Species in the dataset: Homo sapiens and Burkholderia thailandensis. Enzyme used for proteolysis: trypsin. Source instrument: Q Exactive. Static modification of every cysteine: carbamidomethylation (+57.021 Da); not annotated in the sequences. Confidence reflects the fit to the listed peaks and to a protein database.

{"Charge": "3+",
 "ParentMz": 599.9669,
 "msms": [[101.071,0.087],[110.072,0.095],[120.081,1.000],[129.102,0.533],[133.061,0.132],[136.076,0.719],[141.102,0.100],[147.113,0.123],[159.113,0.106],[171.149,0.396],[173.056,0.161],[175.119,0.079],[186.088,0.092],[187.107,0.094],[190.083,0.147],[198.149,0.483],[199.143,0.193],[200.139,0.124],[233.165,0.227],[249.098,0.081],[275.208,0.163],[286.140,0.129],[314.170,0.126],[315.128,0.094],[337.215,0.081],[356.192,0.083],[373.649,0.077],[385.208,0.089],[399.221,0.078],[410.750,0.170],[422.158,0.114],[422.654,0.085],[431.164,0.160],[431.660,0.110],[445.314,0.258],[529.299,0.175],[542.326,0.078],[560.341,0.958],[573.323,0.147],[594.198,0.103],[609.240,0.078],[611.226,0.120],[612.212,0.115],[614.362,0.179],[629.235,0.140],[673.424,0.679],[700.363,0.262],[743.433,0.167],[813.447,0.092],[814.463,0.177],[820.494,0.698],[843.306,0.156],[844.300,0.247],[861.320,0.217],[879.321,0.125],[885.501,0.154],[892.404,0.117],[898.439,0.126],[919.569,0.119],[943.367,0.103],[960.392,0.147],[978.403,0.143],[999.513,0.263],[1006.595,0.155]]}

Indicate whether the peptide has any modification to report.
Yes, the peptide bears oxidation on M4 and deamidation on N11.

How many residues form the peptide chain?
15 residues.

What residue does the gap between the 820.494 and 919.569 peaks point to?
Gap: 99.075 | Match: valine (V) | Residue mass: 99.068

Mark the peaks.
  147.113 y1 +K
  275.208 y2 +K
  445.314 y4 +GL
  560.341 y5 +N(+0.98)
  673.424 y6 +I
  337.215 y6²⁺
  820.494 y7 +F
  410.750 y7²⁺
  919.569 y8 +V
  1006.595 y9 +S
  629.235 b5
  978.403 b8 +YSV
  129.102 y1-H2O
  700.363 y12-H2O²⁺
  249.098 b2-NH3
  611.226 b5-H2O
  612.212 b5-NH3
  861.320 b7-H2O
  431.164 b7-H2O²⁺
  431.660 b7-NH3²⁺
  960.392 b8-H2O
  101.071 a1
  159.113 internal SV-CO
  173.056 internal N(+0.98)G
  187.107 internal SV
  286.140 internal IN(+0.98)G
  399.221 internal IN(+0.98)GL
  110.072 immonium H
  120.081 immonium F
  136.076 immonium Y

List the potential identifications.
QHDM(+15.99)TYSVFIN(+0.98)GLKK
P(correct): 99%

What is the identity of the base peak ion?
Peak at m/z 120.081, assigned immonium F: the immonium ion of phenylalanine.

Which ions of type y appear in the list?
y1, y2, y4, y5, y6, y7, y8 and y9.